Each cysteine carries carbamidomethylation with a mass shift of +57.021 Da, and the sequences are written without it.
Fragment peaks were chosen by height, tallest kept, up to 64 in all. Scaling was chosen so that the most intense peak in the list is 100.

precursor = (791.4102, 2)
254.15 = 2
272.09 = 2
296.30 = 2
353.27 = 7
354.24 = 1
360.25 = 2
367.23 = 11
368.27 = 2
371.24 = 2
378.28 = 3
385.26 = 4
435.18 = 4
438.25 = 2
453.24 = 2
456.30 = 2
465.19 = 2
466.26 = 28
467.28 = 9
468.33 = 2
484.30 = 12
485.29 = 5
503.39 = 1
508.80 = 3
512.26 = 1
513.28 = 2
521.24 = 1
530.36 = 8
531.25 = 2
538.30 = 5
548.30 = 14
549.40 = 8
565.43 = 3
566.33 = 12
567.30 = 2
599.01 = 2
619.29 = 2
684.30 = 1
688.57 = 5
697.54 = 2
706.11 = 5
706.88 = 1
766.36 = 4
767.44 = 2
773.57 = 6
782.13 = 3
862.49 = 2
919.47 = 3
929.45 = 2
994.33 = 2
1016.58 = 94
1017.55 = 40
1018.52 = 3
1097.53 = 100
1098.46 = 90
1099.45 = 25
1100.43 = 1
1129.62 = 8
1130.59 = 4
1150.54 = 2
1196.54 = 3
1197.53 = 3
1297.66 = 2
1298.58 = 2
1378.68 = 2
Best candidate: TSTYLPGPYGIEVGK
Assignment confidence: 0.99
Next best: none in contention
Elemental formula: C73H112N16O23; Theoretical neutral mass: 1580.8086 Da; Matched intensity: 33%; Bond coverage: 5 of 14; Neutral mass: 1580.806 Da
Annotated peaks:
254.15 = 2 unknown
272.09 = 2 unknown
296.30 = 2 unknown
353.27 = 7 unknown
354.24 = 1 unknown
360.25 = 2 unknown
367.23 = 11 unknown
368.27 = 2 unknown
371.24 = 2 unknown
378.28 = 3 unknown
385.26 = 4 unknown
435.18 = 4 b4-H2O
438.25 = 2 unknown
453.24 = 2 unknown
456.30 = 2 unknown
465.19 = 2 unknown
466.26 = 28 unknown
467.28 = 9 unknown
468.33 = 2 unknown
484.30 = 12 unknown
485.29 = 5 unknown
503.39 = 1 unknown
508.80 = 3 y10++
512.26 = 1 unknown
513.28 = 2 unknown
521.24 = 1 unknown
530.36 = 8 unknown
531.25 = 2 unknown
538.30 = 5 a5
548.30 = 14 b5-H2O
549.40 = 8 unknown
565.43 = 3 y11++
566.33 = 12 b5
567.30 = 2 b5 M+1
599.01 = 2 unknown
619.29 = 2 unknown
684.30 = 1 unknown
688.57 = 5 unknown
697.54 = 2 y13++
706.11 = 5 unknown
706.88 = 1 unknown
766.36 = 4 unknown
767.44 = 2 unknown
773.57 = 6 unknown
782.13 = 3 unknown
862.49 = 2 unknown
919.47 = 3 y9
929.45 = 2 unknown
994.33 = 2 unknown
1016.58 = 94 y10
1017.55 = 40 y10 M+1
1018.52 = 3 unknown
1097.53 = 100 unknown
1098.46 = 90 unknown
1099.45 = 25 unknown
1100.43 = 1 unknown
1129.62 = 8 y11
1130.59 = 4 y11 M+1
1150.54 = 2 unknown
1196.54 = 3 unknown
1197.53 = 3 unknown
1297.66 = 2 unknown
1298.58 = 2 unknown
1378.68 = 2 b13

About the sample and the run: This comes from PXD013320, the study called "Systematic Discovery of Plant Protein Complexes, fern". The sample originates from Ceratopteris richardii. Sample conditions: run type: fraction series; material: frond extract; extract: native extract, size exclusion chromatography. Enzyme used for proteolysis: trypsin. These spectra were measured on Orbitrap Fusion. The fragment scans are low resolution (about ±0.5 m/z).